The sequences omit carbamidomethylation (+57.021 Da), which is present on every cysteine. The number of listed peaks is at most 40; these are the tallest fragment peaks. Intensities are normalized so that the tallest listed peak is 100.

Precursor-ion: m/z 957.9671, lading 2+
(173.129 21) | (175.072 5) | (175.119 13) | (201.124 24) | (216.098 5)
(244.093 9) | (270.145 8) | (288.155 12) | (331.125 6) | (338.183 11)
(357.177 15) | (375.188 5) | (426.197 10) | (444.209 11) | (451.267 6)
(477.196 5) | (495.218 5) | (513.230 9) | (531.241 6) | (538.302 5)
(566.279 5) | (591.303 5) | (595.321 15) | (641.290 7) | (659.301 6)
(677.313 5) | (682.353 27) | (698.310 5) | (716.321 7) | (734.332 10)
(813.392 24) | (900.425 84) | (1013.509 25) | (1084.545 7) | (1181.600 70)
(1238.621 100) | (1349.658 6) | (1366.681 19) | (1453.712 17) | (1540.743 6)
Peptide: SLSSSSQGPALSMSGSLYR
How sure: 99%
Precursor mass error: +2.3 ppm
Intensity explained: 91%
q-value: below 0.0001
From protein: Keratin, type I cytoskeletal 20 (Krt20, Q9D312)
Taxon: Mus musculus
Neutral mass: 1913.920 Da
Peak annotations: [(173.13, "a2"), (175.07, "int. SS"), (175.12, "y1"), (201.12, "b2"), (216.10, "int. SQ"), (270.15, "b3-H2O"), (288.16, "b3"), (338.18, "y2"), (357.18, "b4-H2O"), (375.19, "b4"), (444.21, "b5-H2O"), (451.27, "y3"), (531.24, "b6-H2O"), (538.30, "y4"), (591.30, "y11++"), (595.32, "y5"), (659.30, "b7-H2O"), (677.31, "b7"), (682.35, "y6"), (716.32, "b8-H2O"), (734.33, "b8"), (813.39, "y7"), (900.43, "y8"), (1013.51, "y9"), (1084.55, "y10"), (1181.60, "y11"), (1238.62, "y12"), (1349.66, "y13-NH3"), (1366.68, "y13"), (1453.71, "y14"), (1540.74, "y15")]

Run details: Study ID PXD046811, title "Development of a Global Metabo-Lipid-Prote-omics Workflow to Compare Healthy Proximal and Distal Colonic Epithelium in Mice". Sample species: Mus musculus. Experimental condition: genotype: wild type; health: healthy. The proteins were cleaved with trypsin. Precursors were fragmented using HCD; instrument: Q Exactive HF-X.